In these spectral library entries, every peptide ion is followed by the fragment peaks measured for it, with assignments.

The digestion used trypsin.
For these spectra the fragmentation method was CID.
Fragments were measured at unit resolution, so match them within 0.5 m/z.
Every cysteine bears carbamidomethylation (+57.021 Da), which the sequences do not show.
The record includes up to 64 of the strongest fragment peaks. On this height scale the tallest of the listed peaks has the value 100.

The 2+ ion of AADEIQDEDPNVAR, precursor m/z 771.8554
- 246.12/15 [y2]
- 472.05/14 [a5]
- 500.10/27 [b5]
- 544.79/12
- 545.96/15
- 556.13/87 [y5]
- 557.12/34 [y5 isotope]
- 619.20/12
- 628.12/14 [b6]
- 633.19/13
- 659.82/13
- 665.35/12
- 666.68/16
- 671.06/45 [y6]
- 672.02/24 [y6 isotope]
- 701.17/13
- 703.66/12
- 706.83/14
- 708.58/22
- 715.03/22
- 719.18/12
- 722.72/18
- 725.09/14 [b7-H2O]
- 726.17/17
- 727.17/14
- 728.26/17
- 731.28/21
- 732.02/13
- 732.93/12
- 734.93/17
- 736.22/26 [y13 2+]
- 737.15/29
- 739.12/27
- 740.34/60
- 741.51/48
- 742.61/29
- 743.33/20
- 744.19/18
- 745.17/24
- 746.06/17
- 749.16/21
- 750.21/15
- 751.22/18
- 752.54/26
- 753.29/65
- 754.17/100
- 754.99/83
- 755.84/22
- 762.34/44
- 763.21/78
- 800.11/23 [y7]
- 801.23/18
- 872.16/21 [b8]
- 882.12/14
- 915.17/49 [y8]
- 916.13/28 [y8 isotope]
- 987.06/42 [b9]
- 988.07/26 [b9 isotope]
- 1016.21/14
- 1037.15/15
- 1043.14/50 [y9]
- 1044.07/38 [y9 isotope]
- 1297.13/22 [b12]
- 1298.20/13 [b12 isotope]
Confidence: near certain

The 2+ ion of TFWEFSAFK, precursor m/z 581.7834
- 175.98/2
- 221.10/43 [a2]
- 222.02/7
- 229.15/3
- 248.99/33 [b2]
- 250.02/6
- 263.00/2
- 293.99/2 [y2]
- 316.05/2
- 365.08/4 [y3]
- 390.05/2
- 435.01/7
- 446.85/2
- 449.23/5
- 452.06/6 [y4]
- 457.74/21 [y7 2+]
- 458.74/4
- 467.72/7
- 488.19/2
- 511.56/3
- 531.22/4
- 536.90/3
- 546.00/3 [b4-H2O]
- 556.27/2
- 558.85/3
- 559.81/5
- 560.93/4
- 563.41/6
- 564.18/8 [b4]
- 564.94/6
- 565.91/3
- 567.00/2
- 568.90/2
- 569.60/4
- 572.78/21 [precursor-H2O 2+]
- 573.66/4
- 599.07/9 [y5]
- 600.10/4 [y5 isotope]
- 603.07/6
- 604.06/2
- 651.27/2
- 700.10/2
- 711.15/3
- 716.17/4
- 717.19/2
- 728.10/14 [y6]
- 729.08/7 [y6 isotope]
- 730.24/2
- 765.31/3
- 766.56/2
- 767.37/3
- 803.21/7
- 804.24/4
- 869.04/2
- 901.09/3
- 914.15/100 [y7]
- 915.12/63 [y7 isotope]
- 916.13/20
- 917.18/2
- 934.18/8
- 935.27/4
- 936.13/2
- 1016.15/4 [b8]
- 1017.18/2 [b8 isotope]
Confidence: near certain